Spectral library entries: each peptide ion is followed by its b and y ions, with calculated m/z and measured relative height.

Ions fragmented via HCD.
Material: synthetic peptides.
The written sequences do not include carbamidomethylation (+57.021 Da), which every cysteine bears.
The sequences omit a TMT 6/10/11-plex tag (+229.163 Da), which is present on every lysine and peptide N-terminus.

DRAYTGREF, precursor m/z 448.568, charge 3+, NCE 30
166.0863[19] "y1", 251.1528[24] "b2^2+", 345.1971[62] "b1", 447.2375[10] "b6^2+"
451.2299[5] "y3", 500.2540[100] "y8^2+", 508.2514[24] "y4", 609.2991[33] "y5"
772.3624[10] "y6", 843.3995[10] "y7"

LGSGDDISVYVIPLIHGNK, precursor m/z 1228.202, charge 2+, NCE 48
343.2543[35] "b1", 376.2757[16] "y1", 400.2757[16] "b2", 487.3078[10] "b3"
490.3187[12] "y2", 544.3292[7] "b4", 547.3401[32] "y3", 659.3562[37] "b5"
684.3990[21] "y4", 774.3831[100] "b6", 797.4831[4] "y5", 887.4672[16] "b7"
910.5671[1] "y6", 974.4992[32] "b8", 1007.6199[4] "y7", 1028.5675[1] "y17^2+"
1073.5676[14] "b9", 1236.6310[11] "b10", 1335.6993[3] "b11"

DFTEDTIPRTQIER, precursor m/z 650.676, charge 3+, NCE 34
175.1190[36] "y1", 345.1971[10] "b1", 450.2565[12] "y7^2+", 492.2656[5] "b2"
506.7986[2] "y8^2+", 557.3224[100] "y9^2+", 593.3132[7] "b3", 614.8359[10] "y10^2+"
646.3519[7] "y5", 652.8378[2] "b9^2+", 722.3558[10] "b4", 767.3910[7] "b11^2+"
803.4152[10] "y13^2+", 823.9330[2] "b12^2+", 837.3828[43] "b5", 888.4543[14] "b13^2+"
938.4305[10] "b6"

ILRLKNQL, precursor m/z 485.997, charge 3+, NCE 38
132.1019[20] "y1", 306.7234[20] "b3^2+", 343.2543[100] "b1", 456.3383[60] "b2"
541.8943[20] "b5^2+", 557.3689[80] "y7^2+", 598.9158[20] "b6^2+", 731.4613[40] "y4"
844.5453[20] "y5"

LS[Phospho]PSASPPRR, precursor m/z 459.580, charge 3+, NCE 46
175.1190[100] "y1", 214.6400[5] "y3^2+", 263.1664[13] "y4^2+", 306.6824[4] "y5^2+"
331.2201[4] "y2", 342.2010[1] "y6^2+", 343.2543[35] "b1", 385.7170[1] "y7^2+"
428.2728[12] "y3", 434.2434[6] "y8^2+", 510.2526[3] "b2", 525.3256[10] "y4"
612.3576[3] "y5", 683.3947[2] "y6", 770.4268[3] "y7"

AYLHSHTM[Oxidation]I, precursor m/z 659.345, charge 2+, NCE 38
279.1373[8] "y2", 301.2073[26] "b1", 357.7104[22] "b4^2+", 380.1850[15] "y3"
401.2265[20] "b5^2+", 464.2707[53] "b2", 469.7559[44] "b6^2+", 517.2439[11] "y4"
520.2798[29] "b7^2+", 577.3547[100] "b3", 593.7975[25] "b8^2+", 604.2759[7] "y5"
714.4136[86] "b4", 801.4457[74] "b5", 938.5046[9] "b6"

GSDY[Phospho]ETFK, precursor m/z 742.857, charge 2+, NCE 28
287.1917[26] "b1", 374.2237[15] "b2", 376.2757[60] "y1", 489.2506[100] "b3"
523.3442[20] "y2", 624.3918[27] "y3", 732.2803[9] "b4", 753.4344[8] "y4"
861.3229[17] "b5", 962.3705[7] "b6", 996.4641[44] "y5", 1109.4390[18] "b7"
1111.4910[15] "y6", 1198.5231[11] "y7"

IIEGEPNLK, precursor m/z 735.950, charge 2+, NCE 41
343.2543[100] "b1", 376.2757[58] "y1", 456.3383[38] "b2", 489.3598[27] "y2"
585.3809[33] "b3", 603.4027[10] "y3", 642.4024[25] "b4", 700.4555[75] "y4"
771.4450[35] "b5", 829.4981[4] "y5", 868.4977[4] "b6", 886.5195[11] "y6"
982.5406[8] "b7", 1015.5621[7] "y7", 1095.6248[2] "b8", 1128.6462[6] "y8"

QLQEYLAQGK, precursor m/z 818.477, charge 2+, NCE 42
358.2288[100] "b1", 376.2757[15] "y1", 433.2972[34] "y2", 471.3128[37] "b2"
561.3558[19] "y3", 599.3714[38] "b3", 632.3929[25] "y4", 728.4140[52] "b4"
745.4769[10] "y5", 891.4774[29] "b5", 908.5403[7] "y6", 1004.5614[11] "b6"
1037.5829[3] "y7", 1075.5985[6] "b7", 1165.6415[1] "y8", 1203.6571[2] "b8"

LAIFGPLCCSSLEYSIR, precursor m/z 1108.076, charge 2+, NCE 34
175.1190[18] "y1", 288.2030[2] "y2", 343.2543[55] "b1", 375.2350[5] "y3"
414.2914[100] "b2", 527.3754[99] "b3", 538.2984[26] "y4", 667.3409[5] "y5"
674.4438[57] "b4", 731.4653[36] "b5", 742.8472[5] "y12^2+", 771.3580[3] "y13^2+"
780.4250[4] "y6", 844.8922[3] "y14^2+", 867.4570[4] "y7", 941.6022[9] "b7"
954.4891[5] "y8", 1101.6328[5] "b8", 1114.5198[7] "y9", 1261.6635[2] "b9"
1274.5504[6] "y10", 1387.6344[2] "y11", 1484.6873[12] "y12", 1541.7086[20] "y13"
1548.8115[1] "b12", 1677.8541[3] "b13", 1688.7771[16] "y14", 1801.8612[3] "y15"
1872.8983[3] "y16"

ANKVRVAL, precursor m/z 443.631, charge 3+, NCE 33
132.1019[25] "y1", 203.1390[22] "y2", 301.2073[8] "b1", 302.2074[3] "y3"
386.7577[100] "b3^2+", 415.2502[4] "b2", 436.2919[42] "b4^2+", 457.8211[5] "y6^2+"
458.3085[8] "y4", 514.3425[5] "b5^2+", 514.8425[14] "y7^2+", 557.3770[5] "y5"
563.8767[3] "b6^2+"

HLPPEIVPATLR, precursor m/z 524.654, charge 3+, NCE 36
175.1190[14] "y1", 240.6602[3] "b2^2+", 279.1739[21] "y5^2+", 288.2030[2] "y2"
289.1866[21] "b3^2+", 337.7130[2] "b4^2+", 367.2291[36] "b1", 389.2507[5] "y3"
402.2343[42] "b5^2+", 458.7763[8] "b6^2+", 460.2878[12] "y4", 480.3132[87] "b2"
498.2979[4] "y9^2+", 508.3105[2] "b7^2+", 546.8242[10] "y10^2+", 557.3406[100] "y5"
577.3660[3] "b3", 656.4090[14] "y6", 769.4930[9] "y7", 803.4613[21] "b5"
898.5356[5] "y8", 916.5453[6] "b6", 995.5884[9] "y9"